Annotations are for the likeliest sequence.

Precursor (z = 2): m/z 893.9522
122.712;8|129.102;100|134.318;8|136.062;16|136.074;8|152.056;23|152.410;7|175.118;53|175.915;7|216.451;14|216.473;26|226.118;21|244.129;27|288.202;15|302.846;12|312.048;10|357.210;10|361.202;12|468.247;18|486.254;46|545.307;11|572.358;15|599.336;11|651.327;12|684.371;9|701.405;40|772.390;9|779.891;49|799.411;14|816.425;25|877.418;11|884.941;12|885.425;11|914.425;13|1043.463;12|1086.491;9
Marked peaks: 175.12 -> y1 | 244.13 -> int DK | 288.20 -> y2 | 357.21 -> b3 | 468.25 -> b4-H2O | 486.25 -> b4 | 572.36 -> y4 | 599.34 -> b5 | 651.33 -> y10^2 | 684.37 -> y5-NH3 | 701.41 -> y5 | 779.89 -> y12^2 | 799.41 -> y6-NH3 | 816.43 -> y6 | 884.94 -> precursor-H2O^2 | 885.43 -> precursor-NH3^2 | 914.43 -> y7-NH3 | 1043.46 -> y8-NH3 | 1086.49 -> b9
Leading candidate: IDKELQEDDEQRLR (99%)
PTMs: none; Molecular formula: C73H123N23O29; Calculated mass: 1785.8857 Da; Share of listed intensity explained: 57%; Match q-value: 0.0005; Residues whose order the peaks leave open: I1-D2, Q6-D8, Q11-R12

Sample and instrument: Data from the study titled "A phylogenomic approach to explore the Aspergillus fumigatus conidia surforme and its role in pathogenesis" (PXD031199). Sample details: material: conidial surface peptides (trypsin shaving); medium: potato dextrose agar. The proteins had been digested by trypsin. Tandem mass spectra were obtained on Q Exactive HF.